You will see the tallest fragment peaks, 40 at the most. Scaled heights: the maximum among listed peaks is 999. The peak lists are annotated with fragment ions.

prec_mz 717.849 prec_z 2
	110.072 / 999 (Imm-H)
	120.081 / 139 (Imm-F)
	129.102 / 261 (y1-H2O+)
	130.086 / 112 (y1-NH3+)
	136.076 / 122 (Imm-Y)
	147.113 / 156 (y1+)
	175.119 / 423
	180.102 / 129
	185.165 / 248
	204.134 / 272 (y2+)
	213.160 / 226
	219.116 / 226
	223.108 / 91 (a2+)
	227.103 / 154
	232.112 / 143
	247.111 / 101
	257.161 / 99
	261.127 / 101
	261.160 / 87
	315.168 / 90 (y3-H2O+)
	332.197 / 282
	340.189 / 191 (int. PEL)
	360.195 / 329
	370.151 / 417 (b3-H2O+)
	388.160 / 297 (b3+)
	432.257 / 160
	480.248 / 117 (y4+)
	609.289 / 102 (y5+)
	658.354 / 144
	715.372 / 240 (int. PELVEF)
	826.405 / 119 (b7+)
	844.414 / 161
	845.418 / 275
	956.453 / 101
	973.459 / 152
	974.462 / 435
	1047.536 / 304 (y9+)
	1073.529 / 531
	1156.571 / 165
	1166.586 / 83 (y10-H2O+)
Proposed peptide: SYHPELVEFEGK 0.90
Modifications: none; Formula: C66H95N15O21; Calculated monoisotopic mass: 1433.6827 Da; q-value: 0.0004; Precursor neutral mass: 1433.683 Da; Order not shown by the fragments: S1-H3, P4-V7, F9-E10

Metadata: The study covers Spodoptera frugiperda and Trichoplusia ni. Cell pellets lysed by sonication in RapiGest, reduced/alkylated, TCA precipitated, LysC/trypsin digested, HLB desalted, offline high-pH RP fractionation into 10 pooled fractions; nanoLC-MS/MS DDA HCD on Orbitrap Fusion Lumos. Recorded for this sample: strain: Sf21; material: cells; extract: tryptic peptides, high pH reversed-phase prefractionated; method: MaxQuant Andromeda peak list, HCD FTMS. The proteins underwent trypsin digestion. Fragments with a clear isotope pattern were recalculated as singly charged ions.